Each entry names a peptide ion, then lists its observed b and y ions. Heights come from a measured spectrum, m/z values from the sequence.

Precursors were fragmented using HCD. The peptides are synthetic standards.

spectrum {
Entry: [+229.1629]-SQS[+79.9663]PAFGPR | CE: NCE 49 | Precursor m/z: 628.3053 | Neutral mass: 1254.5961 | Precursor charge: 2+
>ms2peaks
175.119 100.0 y1
272.172 16.0 y2
274.153 1.0 y5^2+
317.202 53.0 b1
329.193 22.0 y3
406.179 1.0 y7^2+
445.261 27.0 b2
476.262 10.0 y4
547.299 3.0 y5
644.352 29.0 y6
}

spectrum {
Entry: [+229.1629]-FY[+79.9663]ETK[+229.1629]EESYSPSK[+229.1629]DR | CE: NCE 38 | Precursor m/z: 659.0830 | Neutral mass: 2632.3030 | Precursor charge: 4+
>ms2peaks
175.119 100.0 y1
290.146 5.0 y2
377.239 10.0 b1
416.248 28.0 y5^2+
459.764 10.0 y6^2+
541.296 6.0 y7^2+
584.812 32.0 y8^2+
595.325 13.0 y11^3+
604.312 17.0 b5^2+
629.007 24.0 y12^3+
649.333 17.0 y9^2+
668.833 26.0 b6^2+
672.021 3.0 y13^3+
713.854 13.0 y10^2+
733.354 22.0 b7^2+
749.311 12.0 b3
753.031 7.0 y14^3+
776.870 10.0 b8^2+
820.404 93.0 b14^3+
831.489 12.0 y5
901.918 7.0 b10^2+
918.521 6.0 y6
}

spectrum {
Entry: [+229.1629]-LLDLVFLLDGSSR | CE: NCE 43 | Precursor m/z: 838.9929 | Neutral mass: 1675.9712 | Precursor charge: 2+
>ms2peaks
175.119 24.0 y1
262.151 5.0 y2
343.254 36.0 b1
349.183 2.0 y3
406.204 100.0 y4
456.338 12.0 b2
521.231 5.0 y5
571.365 81.0 b3
634.315 4.0 y6
684.449 37.0 b4
747.400 4.0 y7
783.518 34.0 b5
894.468 7.0 y8
930.586 16.0 b6
993.536 4.0 y9
1043.670 2.0 b7
1106.620 16.0 y10
1221.647 4.0 y11
1334.731 5.0 y12
}

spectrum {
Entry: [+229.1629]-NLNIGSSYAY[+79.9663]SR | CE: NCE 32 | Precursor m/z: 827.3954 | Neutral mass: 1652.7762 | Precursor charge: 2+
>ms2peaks
175.119 42.0 y1
262.151 16.0 y2
344.213 90.0 b1
457.297 60.0 b2
505.181 14.0 y3
571.340 100.0 b3
576.218 18.0 y4
684.424 63.0 b4
739.281 18.0 y5
741.446 24.0 b5
826.313 18.0 y6
913.345 25.0 y7
915.510 28.0 b7
970.367 75.0 y8
1078.573 18.0 b8
1083.451 26.0 y9
1149.610 18.0 b9
1197.494 37.0 y10
1310.578 27.0 y11
1392.640 8.0 b10
}

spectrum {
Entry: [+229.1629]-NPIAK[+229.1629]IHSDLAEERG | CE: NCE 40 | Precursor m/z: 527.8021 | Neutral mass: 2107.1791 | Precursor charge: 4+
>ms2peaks
232.140 7.0 y2
344.213 44.0 b1
361.183 21.0 y3
411.601 4.0 b7^3+
440.612 4.0 b8^3+
441.266 5.0 b2
478.954 17.0 b9^3+
490.226 11.0 y4
491.826 100.0 b5^2+
507.236 4.0 y9^2+
548.368 47.0 b6^2+
554.350 5.0 b3
561.263 22.0 y5
616.898 5.0 b7^2+
625.387 4.0 b4
674.347 24.0 y6
717.927 3.0 b9^2+
777.925 4.0 y12^2+
789.374 11.0 y7
876.406 26.0 y8
1013.465 5.0 y9
}

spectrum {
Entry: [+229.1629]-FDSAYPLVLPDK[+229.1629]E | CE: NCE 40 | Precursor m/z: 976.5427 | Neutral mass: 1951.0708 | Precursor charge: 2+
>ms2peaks
148.060 2.0 y1
377.239 21.0 b1
492.266 82.0 b2
505.318 76.0 y2
570.347 4.0 y8^2+
579.298 70.0 b3
620.345 9.0 y3
650.335 100.0 b4
717.398 95.0 y4
813.398 82.0 b5
830.482 31.0 y5
910.451 14.0 b6
929.551 6.0 y6
1023.535 28.0 b7
1122.603 14.0 b8
1139.687 14.0 y8
1235.687 4.0 b9
}

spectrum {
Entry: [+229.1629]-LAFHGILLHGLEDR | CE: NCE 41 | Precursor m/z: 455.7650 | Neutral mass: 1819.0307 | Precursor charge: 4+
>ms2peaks
175.119 32.0 y1
290.146 16.0 y2
343.254 30.0 b1
349.713 42.0 b4^2+
363.680 15.0 y6^2+
378.224 100.0 b5^2+
414.291 55.0 b2
419.188 9.0 y3
434.766 18.0 b6^2+
491.308 7.0 b7^2+
532.273 7.0 y4
561.360 50.0 b3
589.294 45.0 y5
698.419 2.0 b4
726.353 14.0 y6
755.440 6.0 b5
839.437 5.0 y7
868.524 1.0 b6
952.521 2.0 y8
}

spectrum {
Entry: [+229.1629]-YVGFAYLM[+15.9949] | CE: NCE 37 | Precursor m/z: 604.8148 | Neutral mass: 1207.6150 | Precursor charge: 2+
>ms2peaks
166.053 67.0 y1
279.137 27.0 y2
393.234 16.0 b1
492.302 18.0 b2
549.323 26.0 b3
696.392 69.0 b4
767.429 100.0 b5
930.492 40.0 b6
1043.576 4.0 b7
}